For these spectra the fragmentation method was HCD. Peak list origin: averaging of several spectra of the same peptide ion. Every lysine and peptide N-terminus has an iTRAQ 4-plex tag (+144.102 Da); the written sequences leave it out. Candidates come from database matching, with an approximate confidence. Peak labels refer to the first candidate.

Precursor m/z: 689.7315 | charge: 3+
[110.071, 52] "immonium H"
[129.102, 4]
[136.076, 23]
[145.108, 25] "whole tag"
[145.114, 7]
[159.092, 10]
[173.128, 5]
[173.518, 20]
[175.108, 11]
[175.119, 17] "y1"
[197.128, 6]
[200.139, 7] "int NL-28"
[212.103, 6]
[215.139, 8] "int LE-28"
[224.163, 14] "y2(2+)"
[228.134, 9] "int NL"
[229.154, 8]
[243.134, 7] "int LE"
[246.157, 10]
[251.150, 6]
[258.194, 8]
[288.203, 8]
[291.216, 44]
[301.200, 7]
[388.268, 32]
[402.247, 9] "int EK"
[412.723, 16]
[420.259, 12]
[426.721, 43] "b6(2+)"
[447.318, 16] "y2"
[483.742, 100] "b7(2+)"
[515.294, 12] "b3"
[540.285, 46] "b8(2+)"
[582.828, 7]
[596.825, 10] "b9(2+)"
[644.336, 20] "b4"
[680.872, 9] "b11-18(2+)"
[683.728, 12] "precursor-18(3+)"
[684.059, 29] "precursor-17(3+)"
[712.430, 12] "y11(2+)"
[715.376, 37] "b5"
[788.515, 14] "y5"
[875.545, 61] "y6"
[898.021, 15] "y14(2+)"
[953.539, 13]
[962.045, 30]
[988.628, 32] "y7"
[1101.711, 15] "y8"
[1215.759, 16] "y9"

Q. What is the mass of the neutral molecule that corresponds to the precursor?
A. In daltons, 2066.173, from (m/z − 1.00728) × 3.

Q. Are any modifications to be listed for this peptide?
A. Modifications to report: none.

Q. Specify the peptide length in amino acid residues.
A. 15 residues in total.

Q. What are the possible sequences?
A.
#1 QLEEAHNLISVLEKR: 99%

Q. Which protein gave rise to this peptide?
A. Merozoite surface protein 1 (MSP1, Q8I0U8), residues 306 to 320.

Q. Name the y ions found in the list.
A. y1, y2, y5, y6, y7, y8, y9, y11 and y14.

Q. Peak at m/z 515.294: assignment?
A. The peak at m/z 515.294 belongs to b3, i.e. the first 3 residues (QLE), charge 1+.

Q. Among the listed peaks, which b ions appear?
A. b3, b4, b5, b6, b7, b8 and b9.